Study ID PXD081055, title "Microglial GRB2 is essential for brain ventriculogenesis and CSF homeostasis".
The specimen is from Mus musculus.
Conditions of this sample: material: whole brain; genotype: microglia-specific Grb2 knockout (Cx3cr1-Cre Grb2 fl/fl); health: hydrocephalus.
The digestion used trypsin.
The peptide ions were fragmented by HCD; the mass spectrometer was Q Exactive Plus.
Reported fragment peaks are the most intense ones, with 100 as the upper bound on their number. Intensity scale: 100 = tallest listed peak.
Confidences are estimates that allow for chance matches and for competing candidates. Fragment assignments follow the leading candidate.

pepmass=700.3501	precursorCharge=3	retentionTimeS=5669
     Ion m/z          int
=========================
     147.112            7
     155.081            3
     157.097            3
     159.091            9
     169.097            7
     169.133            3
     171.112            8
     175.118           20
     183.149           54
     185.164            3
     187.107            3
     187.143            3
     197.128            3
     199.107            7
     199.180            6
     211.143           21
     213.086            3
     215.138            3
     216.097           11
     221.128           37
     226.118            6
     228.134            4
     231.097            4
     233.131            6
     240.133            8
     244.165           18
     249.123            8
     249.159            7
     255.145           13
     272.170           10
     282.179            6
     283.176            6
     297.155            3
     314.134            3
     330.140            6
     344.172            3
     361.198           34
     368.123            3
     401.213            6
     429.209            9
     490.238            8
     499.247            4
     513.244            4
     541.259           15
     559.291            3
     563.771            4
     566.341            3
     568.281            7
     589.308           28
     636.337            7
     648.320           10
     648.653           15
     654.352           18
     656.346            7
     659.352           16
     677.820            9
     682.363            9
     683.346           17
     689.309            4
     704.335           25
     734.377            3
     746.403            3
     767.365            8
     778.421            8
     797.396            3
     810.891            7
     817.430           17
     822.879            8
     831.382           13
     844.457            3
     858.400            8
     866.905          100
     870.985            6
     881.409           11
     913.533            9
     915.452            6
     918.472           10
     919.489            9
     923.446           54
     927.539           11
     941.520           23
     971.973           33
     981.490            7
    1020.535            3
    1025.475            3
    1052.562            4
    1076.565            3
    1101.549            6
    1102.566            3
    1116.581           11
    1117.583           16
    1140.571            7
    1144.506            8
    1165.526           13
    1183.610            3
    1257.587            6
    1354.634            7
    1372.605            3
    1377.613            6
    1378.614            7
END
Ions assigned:
ion	m/z
y1	175.118
y2	361.198
y3	490.238
y4	589.308
y5	704.335
y7	918.472
y9	1165.526
y11	1377.613
y11(2+)	689.309
y12(2+)	767.365
y13(2+)	831.382
y14(2+)	866.905
y15(2+)	923.446
y16(2+)	971.973
y16(3+)	648.320
b2	157.097
y2-NH3	344.172
y13-NH3(2+)	822.879
y14-NH3(2+)	858.400
int. PLA	282.179
int. PLAQR	566.341
Imm-W	159.091
y16(3+) M+1	648.653
y11 M+1	1378.614
Candidates: {"GVPLAQRPDSC[Carbamidomethyl]TLDVEWR": 0.99}
Elemental formula: C90H143N27O29S | Precursor mass error: +0.9 ppm | Cleavages seen: 13 of 17 | From protein: Plexin-B1 (Plxnb1, Q8CJH3) | Protein positions: 1775-1792 | Protein's organism: Mus musculus | Precursor neutral mass: 2098.028 Da | Order not fixed by the main ion series: G1-V2, P8-D9, S10-C11, T12-L13